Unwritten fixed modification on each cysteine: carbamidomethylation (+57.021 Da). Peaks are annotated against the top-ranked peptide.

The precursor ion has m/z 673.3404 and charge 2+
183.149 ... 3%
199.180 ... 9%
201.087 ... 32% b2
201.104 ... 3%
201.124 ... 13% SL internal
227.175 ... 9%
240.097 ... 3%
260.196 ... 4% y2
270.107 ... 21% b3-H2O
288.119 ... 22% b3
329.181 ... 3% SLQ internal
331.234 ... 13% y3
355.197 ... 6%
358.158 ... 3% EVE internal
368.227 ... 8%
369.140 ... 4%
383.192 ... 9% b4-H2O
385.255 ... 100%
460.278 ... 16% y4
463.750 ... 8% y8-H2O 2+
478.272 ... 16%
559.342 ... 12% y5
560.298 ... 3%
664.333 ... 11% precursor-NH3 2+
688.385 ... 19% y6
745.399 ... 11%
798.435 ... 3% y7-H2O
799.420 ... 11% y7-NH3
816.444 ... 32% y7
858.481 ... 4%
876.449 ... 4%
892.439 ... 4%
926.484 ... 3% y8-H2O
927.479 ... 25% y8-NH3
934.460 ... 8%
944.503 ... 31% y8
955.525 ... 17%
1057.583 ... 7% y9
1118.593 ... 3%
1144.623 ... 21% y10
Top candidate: AESLQQEVEALK at M+1
Assignment confidence: 90%
Other contenders: none in contention
Molecular formula: C57H97N15O22; Calculated mass: 1343.6933 Da; Bonds covered: 9 of 11; Protein match: Dynactin subunit 1 (DCTN1, Q14203); Species: Homo sapiens; Order taken from the database: A1-E2, L11-K12

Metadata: Origin (species): Homo sapiens. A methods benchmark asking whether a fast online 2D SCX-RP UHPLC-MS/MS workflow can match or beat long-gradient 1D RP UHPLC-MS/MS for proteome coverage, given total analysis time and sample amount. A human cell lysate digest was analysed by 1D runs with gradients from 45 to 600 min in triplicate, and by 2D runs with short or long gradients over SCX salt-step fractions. Recorded for this sample: material: cell lysate tryptic digest; method: 1D RP UHPLC-MS/MS, 60 min gradient. Proteins were proteolysed with trypsin. The data were collected using HCD fragmentation.